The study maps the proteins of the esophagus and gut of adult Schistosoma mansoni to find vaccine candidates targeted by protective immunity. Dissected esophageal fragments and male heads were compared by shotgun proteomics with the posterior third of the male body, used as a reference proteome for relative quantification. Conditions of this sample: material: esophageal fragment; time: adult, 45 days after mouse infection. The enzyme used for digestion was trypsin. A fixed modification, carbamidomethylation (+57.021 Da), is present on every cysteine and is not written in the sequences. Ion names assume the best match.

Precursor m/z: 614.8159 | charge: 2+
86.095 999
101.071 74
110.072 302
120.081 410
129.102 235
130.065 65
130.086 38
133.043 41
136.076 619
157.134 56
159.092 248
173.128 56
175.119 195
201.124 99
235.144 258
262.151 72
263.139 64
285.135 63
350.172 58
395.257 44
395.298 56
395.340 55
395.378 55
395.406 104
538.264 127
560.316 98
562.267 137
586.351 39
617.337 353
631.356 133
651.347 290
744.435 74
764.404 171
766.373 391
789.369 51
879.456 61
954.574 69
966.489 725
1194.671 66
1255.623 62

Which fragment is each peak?
175.119 -> y1 +R, 262.151 -> y2 +S, 538.264 -> y4 +FE, 651.347 -> y5 +I, 766.373 -> y6 +D, 879.456 -> y7 +I, 966.489 -> y8 +S, 263.139 -> b2 +VY, 350.172 -> b3 +S, 235.144 -> a2, 173.128 -> int SI-28, 201.124 -> int SI, 86.095 -> immonium L/I, 120.081 -> immonium F, 136.076 -> immonium Y

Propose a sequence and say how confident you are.
1) VYSIDIFESR, very strong

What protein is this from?
Thimet oligopeptidase (M03 family) (A0A5K4EBQ3), residues 670 to 679 (not unique: other genes encoding it, 1).